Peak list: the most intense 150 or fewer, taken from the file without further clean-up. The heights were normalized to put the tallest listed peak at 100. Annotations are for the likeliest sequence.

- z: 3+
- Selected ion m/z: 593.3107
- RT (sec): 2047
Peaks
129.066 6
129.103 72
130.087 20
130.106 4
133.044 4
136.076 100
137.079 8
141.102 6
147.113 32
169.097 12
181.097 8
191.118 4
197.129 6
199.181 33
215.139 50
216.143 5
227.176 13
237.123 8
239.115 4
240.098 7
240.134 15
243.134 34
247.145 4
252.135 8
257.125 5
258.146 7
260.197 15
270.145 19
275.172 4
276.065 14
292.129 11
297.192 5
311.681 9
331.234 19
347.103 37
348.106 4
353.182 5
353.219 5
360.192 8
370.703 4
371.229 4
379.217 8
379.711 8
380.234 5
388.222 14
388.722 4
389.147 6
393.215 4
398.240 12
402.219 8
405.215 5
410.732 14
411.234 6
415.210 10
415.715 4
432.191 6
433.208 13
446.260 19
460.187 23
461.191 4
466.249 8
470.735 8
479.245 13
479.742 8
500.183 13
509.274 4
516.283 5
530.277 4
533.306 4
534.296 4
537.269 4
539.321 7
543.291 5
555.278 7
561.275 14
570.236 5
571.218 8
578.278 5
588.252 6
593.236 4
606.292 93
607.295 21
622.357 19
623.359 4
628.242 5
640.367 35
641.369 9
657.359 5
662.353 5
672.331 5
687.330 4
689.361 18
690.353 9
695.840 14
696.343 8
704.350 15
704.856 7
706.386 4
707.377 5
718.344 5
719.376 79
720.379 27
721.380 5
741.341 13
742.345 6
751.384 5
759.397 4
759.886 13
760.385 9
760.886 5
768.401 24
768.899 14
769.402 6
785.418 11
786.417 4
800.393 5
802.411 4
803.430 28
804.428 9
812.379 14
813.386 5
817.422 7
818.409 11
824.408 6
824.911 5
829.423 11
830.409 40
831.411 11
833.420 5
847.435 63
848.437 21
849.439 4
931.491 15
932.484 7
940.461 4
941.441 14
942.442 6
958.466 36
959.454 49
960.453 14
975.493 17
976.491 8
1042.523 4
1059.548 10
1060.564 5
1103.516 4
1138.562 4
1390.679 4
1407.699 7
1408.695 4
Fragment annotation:
* 147.11 = y(1)
* 260.20 = y(2)
* 331.23 = y(3)
* 446.26 = y(4)
* 606.29 = y(5)
* 719.38 = y(6)
* 360.19 = y(6)^2
* 847.44 = y(7)
* 975.49 = y(8)
* 1138.56 = y(9)
* 1407.70 = y(12)
* 704.35 = y(12)^2
* 768.40 = y(13)^2
* 243.13 = b(2)
* 371.23 = b(3)
* 539.32 = b(5)
* 640.37 = b(6)
* 803.43 = b(7)
* 402.22 = b(7)^2
* 931.49 = b(8)
* 466.25 = b(8)^2
* 1059.55 = b(9)
* 530.28 = b(9)^2
* 129.10 = y(1)-H2O
* 130.09 = y(1)-NH3
* 829.42 = y(7)-H2O
* 830.41 = y(7)-NH3
* 958.47 = y(8)-NH3
* 479.25 = y(8)-H2O^2
* 561.28 = y(9)-NH3^2
* 1390.68 = y(12)-NH3
* 695.84 = y(12)-NH3^2
* 759.40 = y(13)-H2O^2
* 824.41 = y(14)-NH3^2
* 353.22 = b(3)-H2O
* 622.36 = b(6)-H2O
* 311.68 = b(6)-H2O^2
* 785.42 = b(7)-H2O
* 393.22 = b(7)-H2O^2
* 1042.52 = b(9)-NH3
* 215.14 = a(2)
* 141.10 = PA-CO internal
* 169.10 = PA internal
* 240.13 = EK-H2O internal
* 252.14 = PAT-H2O internal
* 257.13 = QQ internal
* 258.15 = EK internal
* 270.15 = PAT internal
* 276.07 = C[+57.0215]D internal
* 292.13 = YQ internal
* 297.19 = KPA internal
* 347.10 = C[+57.0215]DA internal
* 389.15 = IC[+57.0215]D internal
* 398.24 = KPAT internal
* 433.21 = PATY internal
* 460.19 = IC[+57.0215]DA internal
* 133.04 = imm(C(cam))
* 136.08 = imm(Y)
* 130.11 = y(1)-H2O 13C
* 137.08 = imm(Y) 13C
* 216.14 = a(2) 13C
* 348.11 = C[+57.0215]DA internal 13C
* 461.19 = IC[+57.0215]DA internal 13C
* 479.74 = y(8)-H2O^2 13C
* 607.30 = y(5) 13C
* 623.36 = b(6)-H2O 13C
* 641.37 = b(6) 13C
* 696.34 = y(12)-NH3^2 13C
* 704.86 = y(12)^2 13C
* 720.38 = y(6) 13C
* 721.38 = y(6) 13C2
* 768.90 = y(13)^2 13C
* 769.40 = y(13)^2 13C2
* 786.42 = b(7)-H2O 13C
* 804.43 = b(7) 13C
* 824.91 = y(14)-NH3^2 13C
* 831.41 = y(7)-NH3 13C
* 848.44 = y(7) 13C
* 849.44 = y(7) 13C2
* 932.48 = b(8) 13C
* 976.49 = y(8) 13C
* 1060.56 = b(9) 13C
* 1408.70 = y(12) 13C
Candidate: LEKPATYQQIC[+57.0215]DAIK [very strong]
Modified residues: carbamidomethylation on C11
Chemical formula: C78H128N20O25S
Calculated mass: 1776.9080 Da
Precursor error: +1.3 ppm
Protein's organism: Photorhabdus laumondii
Stretches of unproven order: L1-E2, P4-A5

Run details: Organism(s): Photorhabdus laumondii. Proteolysis: trypsin. The instrument was Q Exactive.